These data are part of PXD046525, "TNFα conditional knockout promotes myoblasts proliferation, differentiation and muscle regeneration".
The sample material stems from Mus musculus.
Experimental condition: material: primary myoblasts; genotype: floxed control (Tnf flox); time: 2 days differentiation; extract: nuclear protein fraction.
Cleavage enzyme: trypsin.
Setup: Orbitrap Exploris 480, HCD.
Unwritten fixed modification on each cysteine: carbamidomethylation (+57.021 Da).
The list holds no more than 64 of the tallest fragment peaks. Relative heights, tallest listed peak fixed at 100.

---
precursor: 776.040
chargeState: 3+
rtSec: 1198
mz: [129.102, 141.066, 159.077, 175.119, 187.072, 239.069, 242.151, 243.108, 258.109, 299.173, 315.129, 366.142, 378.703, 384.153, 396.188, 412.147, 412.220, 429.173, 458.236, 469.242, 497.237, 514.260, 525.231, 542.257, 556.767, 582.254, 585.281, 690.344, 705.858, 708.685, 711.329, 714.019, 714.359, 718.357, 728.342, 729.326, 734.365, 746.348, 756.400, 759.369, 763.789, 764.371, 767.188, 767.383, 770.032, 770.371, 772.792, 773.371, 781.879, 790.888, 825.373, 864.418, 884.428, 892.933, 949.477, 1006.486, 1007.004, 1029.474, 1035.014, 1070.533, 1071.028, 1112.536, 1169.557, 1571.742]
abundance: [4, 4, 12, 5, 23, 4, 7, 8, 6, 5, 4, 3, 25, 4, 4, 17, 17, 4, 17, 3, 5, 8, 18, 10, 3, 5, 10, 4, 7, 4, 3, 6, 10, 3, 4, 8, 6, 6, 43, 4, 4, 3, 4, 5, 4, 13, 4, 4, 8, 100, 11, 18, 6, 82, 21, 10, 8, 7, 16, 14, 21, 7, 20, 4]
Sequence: GEAGNIGFP[+15.9949]GP[+15.9949]KGPSGDP[+15.9949]GKPGER (prob. 0.75) or another sequence or form (prob. 0.25)
Observed mass: 2325.098 Da
What each peak is: a2 (159.077); y1 (175.119); b2 (187.072); P[+15.9949]K internal (242.151); AGN internal (243.108); b3 (258.109); GP[+15.9949]K internal (299.173); b4 (315.129); y7++ (378.703); b5-NH3 (412.147); P[+15.9949]GP[+15.9949]K internal (412.220); b5 (429.173); y4 (458.236); P[+15.9949]GP[+15.9949]KG internal (469.242); a6 (514.260); b6-NH3 (525.231); b6 (542.257); y11++ (556.767); b7-NH3 (582.254); y12++ (585.281); y21+++ (690.344); y14++ (705.858); y22+++ (714.019); y22+++ isotope (714.359); a8 (718.357); b16++ (728.342); b8-NH3 (729.326); y15++ (734.365); b8 (746.348); y7 (756.400); p-H2O+++ (770.032); p-NH3+++ (770.371); y16-H2O++ (781.879); y16++ (790.888); y17++ (864.418); y18-NH3++ (884.428); y18++ (892.933); y19++ (949.477); b11 (1029.474); y21++ (1035.014); y22++ (1070.533); y22++ isotope (1071.028); y11 (1112.536); y12 (1169.557)